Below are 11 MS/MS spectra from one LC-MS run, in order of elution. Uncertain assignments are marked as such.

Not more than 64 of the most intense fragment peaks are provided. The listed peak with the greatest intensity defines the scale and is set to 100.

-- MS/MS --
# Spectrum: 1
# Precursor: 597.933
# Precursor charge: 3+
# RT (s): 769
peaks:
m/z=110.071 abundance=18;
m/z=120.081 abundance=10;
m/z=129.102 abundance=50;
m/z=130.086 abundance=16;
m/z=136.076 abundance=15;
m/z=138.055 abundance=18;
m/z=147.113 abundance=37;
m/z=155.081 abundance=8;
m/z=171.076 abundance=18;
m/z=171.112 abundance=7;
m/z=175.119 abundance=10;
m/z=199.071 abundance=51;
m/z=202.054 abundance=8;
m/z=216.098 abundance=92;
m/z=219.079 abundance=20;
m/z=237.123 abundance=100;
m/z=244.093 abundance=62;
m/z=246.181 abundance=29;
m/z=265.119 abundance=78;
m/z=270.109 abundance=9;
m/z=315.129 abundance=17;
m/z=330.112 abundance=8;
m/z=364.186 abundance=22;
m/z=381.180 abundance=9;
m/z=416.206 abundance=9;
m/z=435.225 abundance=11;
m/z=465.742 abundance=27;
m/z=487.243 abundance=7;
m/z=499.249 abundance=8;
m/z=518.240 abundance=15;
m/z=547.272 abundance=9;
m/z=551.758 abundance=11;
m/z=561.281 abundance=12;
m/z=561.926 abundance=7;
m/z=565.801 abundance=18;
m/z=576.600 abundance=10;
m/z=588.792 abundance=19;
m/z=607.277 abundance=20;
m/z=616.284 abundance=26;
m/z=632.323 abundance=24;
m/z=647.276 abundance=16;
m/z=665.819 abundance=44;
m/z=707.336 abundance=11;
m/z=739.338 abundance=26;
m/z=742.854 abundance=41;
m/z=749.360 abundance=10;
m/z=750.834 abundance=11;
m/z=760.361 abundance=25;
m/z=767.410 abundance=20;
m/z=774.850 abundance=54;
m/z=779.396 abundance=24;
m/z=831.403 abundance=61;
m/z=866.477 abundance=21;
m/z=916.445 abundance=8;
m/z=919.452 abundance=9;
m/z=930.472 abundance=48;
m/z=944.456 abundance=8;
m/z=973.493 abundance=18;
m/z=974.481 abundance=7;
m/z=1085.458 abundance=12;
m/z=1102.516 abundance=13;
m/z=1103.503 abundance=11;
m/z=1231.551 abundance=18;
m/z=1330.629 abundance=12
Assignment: [Carbamidomethyl]-GEAM[Oxidation]VEEGHFAGEEVK, probability 0.50 or GE[Carbamidomethyl]AM[Oxidation]VEEGHFAGEEVK, probability 0.20
The peaks do not settle the modification site.
Identified fragments (best match): 216.098: a2, 244.093: b2, 774.850: y14^2, 129.102: y1-H2O, 665.819: y12^2, 742.854: y14-CH4SO^2, 147.113: y1, 246.181: y2, 616.284: y11^2, 739.338: y13^2, 632.323: y6, 779.396: y7, 219.079: int(AM[Oxidation]), 607.277: y11-H2O^2, 1231.551: y11, 973.493: y9, 110.071: Imm-H, 315.129: b3, 130.086: y1-NH3, 1102.516: y10, 1330.629: y12, 561.281: y5, 551.758: y10^2, 707.336: y13-CH4SO^2, 120.081: Imm-F, 576.600: parent-CH4SO^3, 916.445: y8, 487.243: y9^2

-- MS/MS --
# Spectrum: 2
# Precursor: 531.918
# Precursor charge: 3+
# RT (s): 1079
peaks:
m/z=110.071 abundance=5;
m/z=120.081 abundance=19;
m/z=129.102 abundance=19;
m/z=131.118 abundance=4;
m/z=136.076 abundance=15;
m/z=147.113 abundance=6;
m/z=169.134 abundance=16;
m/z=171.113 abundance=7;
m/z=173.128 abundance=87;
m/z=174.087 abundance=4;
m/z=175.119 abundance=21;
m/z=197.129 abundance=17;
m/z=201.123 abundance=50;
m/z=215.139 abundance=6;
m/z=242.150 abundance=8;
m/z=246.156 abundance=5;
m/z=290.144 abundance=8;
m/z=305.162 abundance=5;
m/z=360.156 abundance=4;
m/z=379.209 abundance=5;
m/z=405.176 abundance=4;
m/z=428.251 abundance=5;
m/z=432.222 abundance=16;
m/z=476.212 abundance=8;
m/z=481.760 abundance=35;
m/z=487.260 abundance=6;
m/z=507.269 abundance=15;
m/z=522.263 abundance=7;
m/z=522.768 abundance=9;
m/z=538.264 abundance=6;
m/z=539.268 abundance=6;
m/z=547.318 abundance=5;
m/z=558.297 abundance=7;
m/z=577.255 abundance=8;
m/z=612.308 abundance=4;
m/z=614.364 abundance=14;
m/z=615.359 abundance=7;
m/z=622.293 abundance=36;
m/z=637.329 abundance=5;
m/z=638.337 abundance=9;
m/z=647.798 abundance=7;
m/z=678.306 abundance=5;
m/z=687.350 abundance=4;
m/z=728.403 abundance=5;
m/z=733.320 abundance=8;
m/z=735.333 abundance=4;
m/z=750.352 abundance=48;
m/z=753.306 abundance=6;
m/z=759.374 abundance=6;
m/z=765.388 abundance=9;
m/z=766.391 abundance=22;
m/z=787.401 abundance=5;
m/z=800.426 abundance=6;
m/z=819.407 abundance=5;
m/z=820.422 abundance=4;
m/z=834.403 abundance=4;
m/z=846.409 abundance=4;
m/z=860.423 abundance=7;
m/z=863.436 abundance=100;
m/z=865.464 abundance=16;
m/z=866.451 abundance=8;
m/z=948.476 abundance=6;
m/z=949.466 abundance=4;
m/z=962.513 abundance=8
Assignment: KLGEPFDETTADDR, probability 0.90
Identified fragments: 175.119: y1, 120.081: Imm-F, 577.255: y5, 733.320: y13^2, 290.144: y2, 476.212: y4, 678.306: y6, 787.401: b7, 428.251: b4, 405.176: y3

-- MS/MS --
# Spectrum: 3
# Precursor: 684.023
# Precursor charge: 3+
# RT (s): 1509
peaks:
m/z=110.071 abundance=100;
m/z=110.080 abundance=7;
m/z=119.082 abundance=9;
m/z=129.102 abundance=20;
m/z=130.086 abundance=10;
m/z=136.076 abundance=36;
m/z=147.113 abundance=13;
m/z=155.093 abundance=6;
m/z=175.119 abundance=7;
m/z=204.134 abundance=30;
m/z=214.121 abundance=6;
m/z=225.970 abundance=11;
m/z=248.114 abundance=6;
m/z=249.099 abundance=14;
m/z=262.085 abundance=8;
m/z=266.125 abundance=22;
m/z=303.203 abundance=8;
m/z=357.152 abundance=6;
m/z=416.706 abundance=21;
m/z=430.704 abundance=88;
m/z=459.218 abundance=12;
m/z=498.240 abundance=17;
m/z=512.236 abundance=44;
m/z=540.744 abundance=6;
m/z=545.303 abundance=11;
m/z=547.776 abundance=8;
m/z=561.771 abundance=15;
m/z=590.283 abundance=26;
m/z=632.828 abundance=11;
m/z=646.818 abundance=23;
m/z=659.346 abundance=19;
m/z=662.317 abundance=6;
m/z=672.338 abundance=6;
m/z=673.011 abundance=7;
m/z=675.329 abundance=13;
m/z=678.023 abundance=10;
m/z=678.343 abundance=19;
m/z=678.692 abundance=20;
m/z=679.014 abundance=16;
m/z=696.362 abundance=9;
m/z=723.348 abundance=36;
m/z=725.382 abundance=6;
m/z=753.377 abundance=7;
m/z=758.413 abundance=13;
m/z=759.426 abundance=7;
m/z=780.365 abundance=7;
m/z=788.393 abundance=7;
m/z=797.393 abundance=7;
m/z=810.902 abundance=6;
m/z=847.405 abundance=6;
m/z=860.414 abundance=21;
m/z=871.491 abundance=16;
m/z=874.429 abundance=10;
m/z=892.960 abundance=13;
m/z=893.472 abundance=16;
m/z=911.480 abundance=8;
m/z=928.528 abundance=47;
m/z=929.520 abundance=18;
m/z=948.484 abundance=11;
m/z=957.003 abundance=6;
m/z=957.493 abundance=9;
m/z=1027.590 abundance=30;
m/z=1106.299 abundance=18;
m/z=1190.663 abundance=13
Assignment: no reliable match

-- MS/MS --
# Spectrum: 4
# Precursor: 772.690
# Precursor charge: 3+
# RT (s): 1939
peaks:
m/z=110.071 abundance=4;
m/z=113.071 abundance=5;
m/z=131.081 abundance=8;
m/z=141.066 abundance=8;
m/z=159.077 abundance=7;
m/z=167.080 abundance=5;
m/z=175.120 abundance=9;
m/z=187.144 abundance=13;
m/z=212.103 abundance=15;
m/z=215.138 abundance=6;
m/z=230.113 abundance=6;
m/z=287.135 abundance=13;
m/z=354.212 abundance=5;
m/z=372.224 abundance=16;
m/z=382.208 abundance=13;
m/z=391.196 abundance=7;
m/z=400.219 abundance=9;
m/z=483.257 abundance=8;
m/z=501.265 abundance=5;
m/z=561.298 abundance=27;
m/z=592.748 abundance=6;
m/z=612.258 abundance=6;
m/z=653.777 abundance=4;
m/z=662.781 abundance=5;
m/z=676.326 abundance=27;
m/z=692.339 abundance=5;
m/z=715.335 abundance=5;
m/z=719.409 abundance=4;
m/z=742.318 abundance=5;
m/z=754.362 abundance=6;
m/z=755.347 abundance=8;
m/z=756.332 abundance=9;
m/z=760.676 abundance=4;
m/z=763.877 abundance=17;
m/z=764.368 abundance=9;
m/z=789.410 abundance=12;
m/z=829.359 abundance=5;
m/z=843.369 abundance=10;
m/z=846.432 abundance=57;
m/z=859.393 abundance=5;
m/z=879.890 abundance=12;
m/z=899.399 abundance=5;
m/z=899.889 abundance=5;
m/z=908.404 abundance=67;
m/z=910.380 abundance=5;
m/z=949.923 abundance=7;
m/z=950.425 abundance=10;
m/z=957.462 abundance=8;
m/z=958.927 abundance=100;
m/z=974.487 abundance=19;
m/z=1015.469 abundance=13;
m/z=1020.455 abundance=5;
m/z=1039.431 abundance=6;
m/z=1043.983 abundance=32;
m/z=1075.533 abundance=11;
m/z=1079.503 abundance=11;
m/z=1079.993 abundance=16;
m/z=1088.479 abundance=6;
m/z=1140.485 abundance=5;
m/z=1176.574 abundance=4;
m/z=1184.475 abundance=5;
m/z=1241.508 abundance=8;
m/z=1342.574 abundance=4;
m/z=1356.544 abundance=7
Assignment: GTAGLTGTNDETTTQGLDGLSER with a sodium ion in place of a proton (+21.982 Da) (unlocalised), probability 0.90
Identified fragments: 958.927: y18^2, 908.404: y17^2, 846.432: y8, 1043.983: y20^2, 561.298: y5, 676.326: y6, 974.487: y9, 372.224: a5, 212.103: b3-H2O, 287.135: b4, 382.208: b5-H2O, 1015.469: y19^2, 187.144: int(LT-CO), 789.410: y7, 879.890: y16^2, 1079.503: y21^2, 1075.533: y10, 950.425: y18-NH3^2, 175.120: y1, 400.219: b5, 1241.508: b13, 957.462: y9-NH3, 141.066: b2-H2O, 131.081: a2, 483.257: b6-H2O, 949.923: y18-H2O^2, 391.196: y3, 159.077: b2, 215.138: int(LT), 1039.431: b11, 230.113: b3, 829.359: y15^2, 501.265: b6, 1140.485: b12, 899.889: y17-NH3^2, 899.399: y17-H2O^2, 1342.574: b14, 1176.574: y11

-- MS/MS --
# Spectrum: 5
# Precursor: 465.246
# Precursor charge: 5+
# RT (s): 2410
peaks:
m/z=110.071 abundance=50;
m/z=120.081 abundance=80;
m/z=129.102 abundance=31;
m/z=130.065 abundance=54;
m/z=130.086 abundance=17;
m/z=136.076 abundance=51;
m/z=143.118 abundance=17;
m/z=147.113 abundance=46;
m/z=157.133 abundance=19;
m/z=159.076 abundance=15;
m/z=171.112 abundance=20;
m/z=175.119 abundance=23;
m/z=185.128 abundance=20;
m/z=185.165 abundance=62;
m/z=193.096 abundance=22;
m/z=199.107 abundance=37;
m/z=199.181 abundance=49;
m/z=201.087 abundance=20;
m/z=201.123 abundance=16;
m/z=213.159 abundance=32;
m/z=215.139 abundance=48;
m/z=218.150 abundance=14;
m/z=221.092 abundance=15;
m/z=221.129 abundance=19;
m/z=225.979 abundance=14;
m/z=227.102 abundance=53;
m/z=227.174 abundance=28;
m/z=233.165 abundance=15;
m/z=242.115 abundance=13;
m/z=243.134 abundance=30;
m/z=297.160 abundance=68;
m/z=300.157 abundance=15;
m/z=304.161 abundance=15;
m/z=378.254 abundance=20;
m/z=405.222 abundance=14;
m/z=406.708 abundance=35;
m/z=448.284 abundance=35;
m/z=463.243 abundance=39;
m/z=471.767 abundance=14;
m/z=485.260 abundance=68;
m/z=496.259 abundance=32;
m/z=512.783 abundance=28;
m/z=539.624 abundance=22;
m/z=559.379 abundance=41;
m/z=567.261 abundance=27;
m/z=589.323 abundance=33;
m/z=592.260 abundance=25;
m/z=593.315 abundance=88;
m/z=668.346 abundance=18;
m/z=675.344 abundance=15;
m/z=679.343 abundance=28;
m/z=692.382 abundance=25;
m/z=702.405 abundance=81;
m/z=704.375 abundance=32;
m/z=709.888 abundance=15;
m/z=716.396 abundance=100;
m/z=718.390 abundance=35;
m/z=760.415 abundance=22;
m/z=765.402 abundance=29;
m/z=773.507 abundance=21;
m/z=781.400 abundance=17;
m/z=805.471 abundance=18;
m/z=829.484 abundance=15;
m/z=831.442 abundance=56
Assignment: LEGYELPTELPHHLVPPSHR selected as M+1, probability 0.99
Identified fragments: 593.315: y5, 297.160: y5^2, 485.260: int(LPHH), 136.076: Imm-Y, 110.071: Imm-H, 215.139: a2, 496.259: y4, 243.134: b2, 592.260: b5, 692.382: y6, 175.119: y1, 760.415: y13^2, 539.624: y14^3, 805.471: y7, 300.157: b3, 675.344: int(PTELPH), 709.888: y12^2, 471.767: y8^2

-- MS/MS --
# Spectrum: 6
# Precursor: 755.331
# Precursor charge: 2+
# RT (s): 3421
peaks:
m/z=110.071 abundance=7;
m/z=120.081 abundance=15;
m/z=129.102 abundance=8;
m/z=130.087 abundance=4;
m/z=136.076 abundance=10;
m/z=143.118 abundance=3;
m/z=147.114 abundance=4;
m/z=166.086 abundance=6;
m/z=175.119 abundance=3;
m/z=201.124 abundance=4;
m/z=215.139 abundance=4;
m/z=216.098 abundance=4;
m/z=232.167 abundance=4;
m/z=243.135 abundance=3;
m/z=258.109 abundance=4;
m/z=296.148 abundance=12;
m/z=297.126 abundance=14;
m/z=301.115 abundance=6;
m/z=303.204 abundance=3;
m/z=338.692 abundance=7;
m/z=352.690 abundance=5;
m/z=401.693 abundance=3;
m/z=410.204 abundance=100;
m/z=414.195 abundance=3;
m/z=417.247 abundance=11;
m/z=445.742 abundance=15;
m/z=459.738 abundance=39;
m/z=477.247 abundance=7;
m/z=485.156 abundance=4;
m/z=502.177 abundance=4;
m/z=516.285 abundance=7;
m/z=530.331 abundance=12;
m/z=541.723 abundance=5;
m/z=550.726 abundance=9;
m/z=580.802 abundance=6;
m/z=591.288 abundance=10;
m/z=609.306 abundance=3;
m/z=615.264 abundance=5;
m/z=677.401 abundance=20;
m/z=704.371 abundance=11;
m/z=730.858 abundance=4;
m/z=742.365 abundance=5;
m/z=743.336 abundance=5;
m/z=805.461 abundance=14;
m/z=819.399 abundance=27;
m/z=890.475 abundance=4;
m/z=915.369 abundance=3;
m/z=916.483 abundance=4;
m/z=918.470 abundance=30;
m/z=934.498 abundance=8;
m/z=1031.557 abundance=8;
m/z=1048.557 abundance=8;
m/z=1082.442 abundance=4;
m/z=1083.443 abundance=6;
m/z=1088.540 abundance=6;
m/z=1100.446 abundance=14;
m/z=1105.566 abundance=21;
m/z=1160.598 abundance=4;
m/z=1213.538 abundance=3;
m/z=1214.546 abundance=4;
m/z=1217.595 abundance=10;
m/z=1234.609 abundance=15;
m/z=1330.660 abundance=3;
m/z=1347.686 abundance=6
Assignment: QEEDIGAGDQGLMF, probability 0.90
Identified fragments: 120.081: Imm-F, 297.126: y2, 1100.446: b11, 166.086: y1, 301.115: int(GDQ), 615.264: b5, 1082.442: b11-H2O, 1214.546: b12 isotope, 502.177: b4, 258.109: b2, 414.195: int(DQGL), 1213.538: b12, 915.369: b9

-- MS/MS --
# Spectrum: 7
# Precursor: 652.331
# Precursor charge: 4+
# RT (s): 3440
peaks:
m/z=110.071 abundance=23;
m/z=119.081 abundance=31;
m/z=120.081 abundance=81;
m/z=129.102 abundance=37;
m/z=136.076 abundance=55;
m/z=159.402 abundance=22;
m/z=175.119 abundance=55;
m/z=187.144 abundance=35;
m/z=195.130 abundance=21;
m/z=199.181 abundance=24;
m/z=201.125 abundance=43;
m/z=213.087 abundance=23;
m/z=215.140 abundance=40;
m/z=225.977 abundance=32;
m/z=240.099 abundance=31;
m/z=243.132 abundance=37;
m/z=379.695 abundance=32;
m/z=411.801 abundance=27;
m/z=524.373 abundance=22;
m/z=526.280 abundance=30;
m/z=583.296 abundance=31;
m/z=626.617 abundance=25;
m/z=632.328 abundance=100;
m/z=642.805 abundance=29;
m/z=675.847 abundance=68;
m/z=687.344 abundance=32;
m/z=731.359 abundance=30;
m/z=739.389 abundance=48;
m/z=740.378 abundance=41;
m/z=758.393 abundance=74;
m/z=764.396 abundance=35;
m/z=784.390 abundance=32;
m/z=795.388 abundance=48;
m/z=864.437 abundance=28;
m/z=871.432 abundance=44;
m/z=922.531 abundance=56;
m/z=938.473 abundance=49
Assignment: TC[Carbamidomethyl]NVLVALEQQSPDIAQGVH[Carbamidomethyl]VDR, probability 0.35
Identified fragments: 632.328: y11^2, 758.393: b7, 675.847: y12^2, 175.119: y1, 938.473: y8, 795.388: y14-NH3^2, 739.389: y6, 740.378: b7-H2O, 215.140: int(LE-CO), 243.132: int(LE), 687.344: b6, 583.296: y4, 526.280: y9^2, 731.359: y13-NH3^2, 213.087: int(PD), 110.071: Imm-H

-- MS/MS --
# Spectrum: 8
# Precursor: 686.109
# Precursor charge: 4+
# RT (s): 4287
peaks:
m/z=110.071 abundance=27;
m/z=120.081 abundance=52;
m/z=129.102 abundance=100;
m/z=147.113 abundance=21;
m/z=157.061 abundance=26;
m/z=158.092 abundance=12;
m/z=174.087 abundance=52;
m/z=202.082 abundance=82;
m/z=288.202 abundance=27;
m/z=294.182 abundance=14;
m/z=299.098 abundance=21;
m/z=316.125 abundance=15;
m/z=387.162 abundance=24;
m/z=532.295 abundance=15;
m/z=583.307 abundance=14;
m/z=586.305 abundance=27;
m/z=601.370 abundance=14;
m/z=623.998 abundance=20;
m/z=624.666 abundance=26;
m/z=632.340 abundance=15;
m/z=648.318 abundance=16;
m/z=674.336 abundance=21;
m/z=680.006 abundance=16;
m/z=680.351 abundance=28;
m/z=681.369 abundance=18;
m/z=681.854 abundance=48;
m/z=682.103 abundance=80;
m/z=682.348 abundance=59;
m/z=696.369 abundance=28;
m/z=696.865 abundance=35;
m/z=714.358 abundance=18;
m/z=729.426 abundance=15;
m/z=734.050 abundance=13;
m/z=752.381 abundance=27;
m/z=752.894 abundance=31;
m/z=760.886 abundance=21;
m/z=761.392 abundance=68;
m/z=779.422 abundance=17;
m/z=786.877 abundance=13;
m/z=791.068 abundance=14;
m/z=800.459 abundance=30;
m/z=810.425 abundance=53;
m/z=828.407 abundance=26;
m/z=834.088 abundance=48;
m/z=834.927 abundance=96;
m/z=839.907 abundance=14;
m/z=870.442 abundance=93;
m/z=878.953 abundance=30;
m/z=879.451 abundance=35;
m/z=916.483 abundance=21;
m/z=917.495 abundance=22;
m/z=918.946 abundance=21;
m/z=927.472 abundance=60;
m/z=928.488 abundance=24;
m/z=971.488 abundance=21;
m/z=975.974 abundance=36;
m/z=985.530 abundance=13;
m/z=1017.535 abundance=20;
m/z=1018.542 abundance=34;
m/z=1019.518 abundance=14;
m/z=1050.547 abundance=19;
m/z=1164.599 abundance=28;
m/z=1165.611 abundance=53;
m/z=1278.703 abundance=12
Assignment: unassigned

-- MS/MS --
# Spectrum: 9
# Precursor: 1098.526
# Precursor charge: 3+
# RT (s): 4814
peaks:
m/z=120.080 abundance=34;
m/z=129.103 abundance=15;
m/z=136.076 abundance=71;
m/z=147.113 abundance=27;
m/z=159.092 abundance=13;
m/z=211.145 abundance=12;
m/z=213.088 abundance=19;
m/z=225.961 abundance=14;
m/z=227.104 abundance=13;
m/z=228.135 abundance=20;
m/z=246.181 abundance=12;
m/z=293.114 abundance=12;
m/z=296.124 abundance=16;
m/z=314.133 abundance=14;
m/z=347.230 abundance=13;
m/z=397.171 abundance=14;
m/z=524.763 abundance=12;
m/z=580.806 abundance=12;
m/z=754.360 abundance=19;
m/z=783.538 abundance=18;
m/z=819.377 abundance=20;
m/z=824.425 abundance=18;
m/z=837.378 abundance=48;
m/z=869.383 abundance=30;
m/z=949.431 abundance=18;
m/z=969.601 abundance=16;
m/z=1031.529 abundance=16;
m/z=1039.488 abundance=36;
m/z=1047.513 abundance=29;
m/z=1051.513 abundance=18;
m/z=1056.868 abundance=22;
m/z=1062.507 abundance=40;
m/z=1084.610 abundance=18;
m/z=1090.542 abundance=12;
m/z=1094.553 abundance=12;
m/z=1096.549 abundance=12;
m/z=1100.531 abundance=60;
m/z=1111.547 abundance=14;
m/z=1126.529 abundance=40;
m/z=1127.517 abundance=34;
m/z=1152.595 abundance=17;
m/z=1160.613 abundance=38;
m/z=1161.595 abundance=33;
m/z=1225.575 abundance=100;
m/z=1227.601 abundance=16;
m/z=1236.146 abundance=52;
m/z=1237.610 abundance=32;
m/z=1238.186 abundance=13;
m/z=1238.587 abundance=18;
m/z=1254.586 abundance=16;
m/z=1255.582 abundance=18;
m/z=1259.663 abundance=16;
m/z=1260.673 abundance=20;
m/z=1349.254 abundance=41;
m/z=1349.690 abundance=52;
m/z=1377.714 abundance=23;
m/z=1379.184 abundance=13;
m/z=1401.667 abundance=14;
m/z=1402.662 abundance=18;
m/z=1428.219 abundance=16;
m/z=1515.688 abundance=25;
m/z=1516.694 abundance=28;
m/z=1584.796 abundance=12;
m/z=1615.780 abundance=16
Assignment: PFTFDTQPLIVQYEVNFQSGIDC[Carbamidomethyl]GGAYVK, probability 0.90
Identified fragments: 136.076: Imm-Y, 837.378: b7, 1126.529: y11, 1160.613: b10, 1039.488: y10, 120.080: Imm-F, 869.383: y8, 1047.513: b9, 1516.694: y14 isotope, 147.113: y1, 1515.688: y14, 1260.673: b11 isotope, 819.377: b7-H2O, 754.360: y7, 1255.582: y12 isotope, 1254.586: y12, 1259.663: b11, 129.103: y1-H2O, 246.181: y2

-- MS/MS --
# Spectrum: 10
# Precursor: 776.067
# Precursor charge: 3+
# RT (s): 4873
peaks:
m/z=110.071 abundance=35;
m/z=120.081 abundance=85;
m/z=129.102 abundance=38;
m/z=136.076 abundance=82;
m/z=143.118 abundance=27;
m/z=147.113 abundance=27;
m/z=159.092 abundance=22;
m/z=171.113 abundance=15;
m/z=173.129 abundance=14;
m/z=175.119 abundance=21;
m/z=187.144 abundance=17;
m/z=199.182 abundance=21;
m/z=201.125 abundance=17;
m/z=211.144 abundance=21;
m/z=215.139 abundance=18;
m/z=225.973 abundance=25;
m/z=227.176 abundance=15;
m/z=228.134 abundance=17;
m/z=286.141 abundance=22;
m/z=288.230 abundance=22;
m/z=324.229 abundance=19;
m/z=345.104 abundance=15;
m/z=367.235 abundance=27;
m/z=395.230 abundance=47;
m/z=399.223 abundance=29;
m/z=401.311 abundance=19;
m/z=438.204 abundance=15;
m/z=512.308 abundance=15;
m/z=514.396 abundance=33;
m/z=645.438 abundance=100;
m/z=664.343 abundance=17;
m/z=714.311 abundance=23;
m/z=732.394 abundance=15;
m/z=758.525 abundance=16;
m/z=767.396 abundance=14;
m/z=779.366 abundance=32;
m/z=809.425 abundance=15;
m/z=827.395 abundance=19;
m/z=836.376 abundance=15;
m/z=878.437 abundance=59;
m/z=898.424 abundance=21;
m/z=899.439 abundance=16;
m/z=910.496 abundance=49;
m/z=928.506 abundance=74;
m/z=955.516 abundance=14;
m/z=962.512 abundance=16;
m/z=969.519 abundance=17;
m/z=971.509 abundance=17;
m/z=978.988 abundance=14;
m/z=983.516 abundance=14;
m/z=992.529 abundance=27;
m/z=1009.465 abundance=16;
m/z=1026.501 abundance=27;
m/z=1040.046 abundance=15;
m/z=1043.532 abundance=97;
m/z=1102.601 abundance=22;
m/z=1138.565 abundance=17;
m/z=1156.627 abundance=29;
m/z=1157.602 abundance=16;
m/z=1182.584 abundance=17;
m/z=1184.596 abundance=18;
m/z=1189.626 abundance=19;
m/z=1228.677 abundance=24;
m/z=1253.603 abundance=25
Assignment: [Carbamidomethyl]-LDILVNNAYAGVQAIFESM[Oxidation]GK, probability 0.85
Identified fragments: 120.081: Imm-F, 136.076: Imm-Y, 910.496: b8, 129.102: y1-H2O, 399.223: b3, 143.118: a1, 147.113: y1, 1026.501: y9, 1253.603: y12, 714.311: y6, 286.141: b2, 898.424: y8, 1189.626: y12-CH4SO, 827.395: y7, 1184.596: b11-NH3, 1182.584: y11, 228.134: int(AGV), 899.439: y17-NH3^2, 1009.465: y9-NH3, 438.204: y4, 512.308: b4, 171.113: b1

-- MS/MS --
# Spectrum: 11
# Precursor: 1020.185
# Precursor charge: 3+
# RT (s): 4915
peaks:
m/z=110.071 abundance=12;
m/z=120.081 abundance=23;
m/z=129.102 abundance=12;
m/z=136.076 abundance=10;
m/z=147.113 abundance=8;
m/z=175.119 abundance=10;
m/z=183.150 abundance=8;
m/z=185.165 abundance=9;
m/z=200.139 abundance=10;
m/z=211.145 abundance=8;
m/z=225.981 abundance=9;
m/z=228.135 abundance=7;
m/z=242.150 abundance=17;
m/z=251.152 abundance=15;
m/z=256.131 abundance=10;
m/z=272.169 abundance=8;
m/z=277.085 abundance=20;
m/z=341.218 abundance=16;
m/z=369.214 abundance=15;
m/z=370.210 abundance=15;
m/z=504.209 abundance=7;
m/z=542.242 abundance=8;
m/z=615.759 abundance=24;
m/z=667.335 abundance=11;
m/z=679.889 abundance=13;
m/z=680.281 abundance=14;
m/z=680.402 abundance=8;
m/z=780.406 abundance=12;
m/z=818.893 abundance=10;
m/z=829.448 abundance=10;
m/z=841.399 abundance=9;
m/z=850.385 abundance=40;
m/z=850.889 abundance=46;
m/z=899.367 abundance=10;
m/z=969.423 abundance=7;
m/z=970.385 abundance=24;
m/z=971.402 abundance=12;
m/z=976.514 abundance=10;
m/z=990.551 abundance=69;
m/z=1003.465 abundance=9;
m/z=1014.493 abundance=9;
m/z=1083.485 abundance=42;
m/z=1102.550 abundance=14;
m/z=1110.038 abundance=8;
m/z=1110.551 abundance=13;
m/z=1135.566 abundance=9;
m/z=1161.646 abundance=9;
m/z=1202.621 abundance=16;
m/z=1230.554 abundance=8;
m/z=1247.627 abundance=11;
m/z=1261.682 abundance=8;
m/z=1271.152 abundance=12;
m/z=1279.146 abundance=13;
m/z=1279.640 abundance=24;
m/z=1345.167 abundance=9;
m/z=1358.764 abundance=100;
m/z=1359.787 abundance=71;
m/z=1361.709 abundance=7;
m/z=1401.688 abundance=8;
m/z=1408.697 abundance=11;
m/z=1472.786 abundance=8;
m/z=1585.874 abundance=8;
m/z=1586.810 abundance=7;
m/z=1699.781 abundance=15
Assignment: HLEGMSDEAIM[Oxidation]ELNLPTGIPILYELDK selected as M+1, probability 0.90
Identified fragments: 1358.764: y12, 990.551: y8, 850.889: b15^2 isotope, 1083.485: b10, 850.385: b15^2, 970.385: b9, 615.759: b11^2, 277.085: int(M[Oxidation]E), 341.218: int(LNL), 251.152: b2, 369.214: int(LPTG), 1699.781: b15, 680.281: b12^2, 679.889: y12^2, 110.071: Imm-H, 780.406: y6, 129.102: y1-H2O, 667.335: y5, 136.076: Imm-Y, 899.367: b8, 256.131: int(PTG), 200.139: int(LN-CO), 1585.874: y14, 211.145: int(LP), 542.242: b10^2, 1261.682: y11, 183.150: int(LP-CO), 147.113: y1, 504.209: int(M[Oxidation]ELN), 969.423: b18-NH3^2, 228.135: int(LN)

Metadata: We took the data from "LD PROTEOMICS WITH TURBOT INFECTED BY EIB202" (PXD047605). The sample derives from Scophthalmus maximus. Sample conditions: material: liver lipid droplets; time: 48 hours post-injection; treatment: PBS injection (control). Digestion enzyme: trypsin. For these measurements the instrument was Q Exactive HF and fragmentation was done by HCD.